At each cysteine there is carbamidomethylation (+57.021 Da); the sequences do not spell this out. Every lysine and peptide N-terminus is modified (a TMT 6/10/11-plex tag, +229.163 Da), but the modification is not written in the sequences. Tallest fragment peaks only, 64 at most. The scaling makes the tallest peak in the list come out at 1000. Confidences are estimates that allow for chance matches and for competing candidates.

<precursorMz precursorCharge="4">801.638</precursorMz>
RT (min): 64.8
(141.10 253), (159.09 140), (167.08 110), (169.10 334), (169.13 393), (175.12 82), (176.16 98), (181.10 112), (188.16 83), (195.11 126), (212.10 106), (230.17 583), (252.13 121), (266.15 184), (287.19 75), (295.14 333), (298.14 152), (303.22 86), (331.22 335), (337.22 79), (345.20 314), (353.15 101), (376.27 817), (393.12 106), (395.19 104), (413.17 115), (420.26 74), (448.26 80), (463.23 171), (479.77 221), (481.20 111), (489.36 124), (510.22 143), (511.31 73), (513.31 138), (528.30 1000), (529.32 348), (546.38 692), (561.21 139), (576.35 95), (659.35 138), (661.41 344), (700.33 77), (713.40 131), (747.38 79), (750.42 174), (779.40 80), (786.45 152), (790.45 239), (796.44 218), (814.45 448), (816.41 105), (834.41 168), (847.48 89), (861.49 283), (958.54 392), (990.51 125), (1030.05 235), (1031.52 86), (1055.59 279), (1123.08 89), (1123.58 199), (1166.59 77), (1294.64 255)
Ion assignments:
528.30 y8++
376.27 y1
546.38 y3
230.17 cleaved tag
814.45 b6
958.54 y7
529.32 b3
661.41 y4
331.22 b1
169.10 PA internal
861.49 y6
1055.59 y8
1294.64 b11-H3PO4
141.10 PA-CO internal
790.45 y5
479.77 y7++
796.44 b6-H2O
266.15 PAP internal
786.45 a6
298.14 PAE internal
510.22 PPAED internal
561.21 PNT[Phospho]PA internal
713.40 b5
195.11 PP internal
489.36 y2
413.17 PAED internal
212.10 PN internal
393.12 PNT[Phospho] internal
395.19 PPAE internal
303.22 a1
1166.59 b10-H3PO4
511.31 b3-H2O
First choice: TPTPSTPGDT[Phospho]QPNT[Phospho]PAPVPPAEDGIK (very likely, 95%)
Elemental formula: C128[13C]8H219N31[15N]2O51P2
Theoretical neutral mass: 3202.5242 Da
Explained intensity: 67%
Cleavages seen: 12 of 25
Protein match: Chromodomain-helicase-DNA-binding protein 4 (CHD4, Q14839)
Precursor neutral mass: 3202.523 Da
Stretches of unproven order: P2-T3, P4-S5, P7-V18

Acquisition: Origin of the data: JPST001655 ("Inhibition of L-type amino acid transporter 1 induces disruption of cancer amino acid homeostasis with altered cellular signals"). Sample origin: Homo sapiens. Sample details: material: biliary tract cancer cells; strain: KKU-055; time: 30 min; extract: Fe(III)-IMAC phosphopeptide enrichment. The proteins had been digested by trypsin. Which instrument? Q Exactive.